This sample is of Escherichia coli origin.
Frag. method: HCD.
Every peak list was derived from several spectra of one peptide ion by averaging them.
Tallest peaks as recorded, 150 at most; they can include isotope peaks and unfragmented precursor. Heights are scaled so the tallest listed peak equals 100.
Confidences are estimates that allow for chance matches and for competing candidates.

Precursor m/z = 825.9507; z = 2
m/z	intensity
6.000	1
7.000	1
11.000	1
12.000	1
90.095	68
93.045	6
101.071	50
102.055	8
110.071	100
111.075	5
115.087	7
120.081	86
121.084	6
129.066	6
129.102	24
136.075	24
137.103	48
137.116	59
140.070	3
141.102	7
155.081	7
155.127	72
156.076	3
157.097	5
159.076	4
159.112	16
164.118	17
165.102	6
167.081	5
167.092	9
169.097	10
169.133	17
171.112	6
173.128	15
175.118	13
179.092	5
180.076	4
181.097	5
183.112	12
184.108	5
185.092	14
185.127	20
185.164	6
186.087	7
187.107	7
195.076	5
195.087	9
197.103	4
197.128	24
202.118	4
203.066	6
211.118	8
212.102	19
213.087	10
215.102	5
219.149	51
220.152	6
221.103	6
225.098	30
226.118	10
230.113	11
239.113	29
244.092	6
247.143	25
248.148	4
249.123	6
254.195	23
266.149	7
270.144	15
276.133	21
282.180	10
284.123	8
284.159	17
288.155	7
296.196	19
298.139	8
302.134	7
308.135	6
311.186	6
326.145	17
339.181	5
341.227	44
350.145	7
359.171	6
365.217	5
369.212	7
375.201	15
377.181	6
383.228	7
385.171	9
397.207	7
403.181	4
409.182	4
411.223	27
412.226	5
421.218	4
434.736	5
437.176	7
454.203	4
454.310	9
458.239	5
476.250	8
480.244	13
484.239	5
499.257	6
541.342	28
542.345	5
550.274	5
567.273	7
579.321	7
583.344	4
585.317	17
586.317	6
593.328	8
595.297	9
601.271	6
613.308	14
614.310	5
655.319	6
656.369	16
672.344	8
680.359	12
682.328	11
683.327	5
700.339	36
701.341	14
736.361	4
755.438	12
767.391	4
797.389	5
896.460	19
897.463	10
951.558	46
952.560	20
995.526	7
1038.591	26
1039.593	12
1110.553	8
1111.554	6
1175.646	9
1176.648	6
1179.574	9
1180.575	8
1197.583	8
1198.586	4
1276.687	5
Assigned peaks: 155.127 is y1; 254.195 is y2; 341.227 is y3; 454.310 is y4; 541.342 is y5; 656.369 is y6; 755.438 is y7; 951.558 is y9; 1038.591 is y10; 1175.646 is y11; 1276.687 is y12; 247.143 is b2; 375.201 is b3; 476.250 is b4; 613.308 is b5; 700.339 is b6; 797.389 is b7; 896.460 is b8; 995.526 is b9; 1110.553 is b10; 1197.583 is b11; 137.116 is y1-18; 579.321 is y11-18(2+); 458.239 is b4-18; 595.297 is b5-18; 682.328 is b6-18; 1179.574 is b11-18; 219.149 is a2; 585.317 is a5; 672.344 is a6; 157.097 is int. SP-28; 159.112 is int. SV-28; 167.081 is int. SP-18; 169.097 is int. SV-18; 169.133 is int. PV-28; 185.092 is int. SP; 187.107 is int. SV; 197.103 is int. HS-28; 197.128 is int. PV; 202.118 is int. QT-28; 203.066 is int. DS; 211.118 is int. TH-28; 212.102 is int. QT-18; 215.102 is int. VD; 221.103 is int. TH-18; 225.098 is int. HS; 230.113 is int. QT; 239.113 is int. TH; 266.149 is int. SPV-18; 270.144 is int. SIS-18; 276.133 is int. FQ; 284.123 is int. VDS-18; 284.159 is int. SPV; 288.155 is int. SIS; 296.196 is int. PVV; 302.134 is int. VDS; 308.135 is int. THS-18; 326.145 is int. THS; 359.171 is int. FQT-18; 377.181 is int. FQT; 383.228 is int. SPVV; 403.181 is int. DSIS; 411.223 is int. PVVD; 421.218 is int. HSPV; 454.203 is int. QTHS; 101.071 is immonium Q; 110.071 is immonium H; 120.081 is immonium F; 111.075 is immonium H iso1; 121.084 is immonium F iso1; 220.152 is a2 iso1; 248.148 is b2 iso1; 412.226 is int. PVVD iso1; 542.345 is y5 iso1; 586.317 is a5 iso1; 614.310 is b5 iso1; 683.327 is b6-18 iso1; 701.341 is b6 iso1; 897.463 is b8 iso1; 952.560 is y9 iso1; 1039.593 is y10 iso1; 1111.554 is b10 iso1; 1176.648 is y11 iso1; 1180.575 is b11-18 iso1; 1198.586 is b11 iso1
What it could be: {"VFQTHSPVVDSISVK(+8)": 0.99}
Mods: a heavy SILAC label on K15
Monoisotopic mass: 1649.8868 Da
Explained intensity: 71%
Backbone bonds with an ion: 13 of 14
Protein: Large ribosomal subunit protein bL19 (rplS, P0A7K6)
Position in protein: 73-87
Protein's organism: Escherichia coli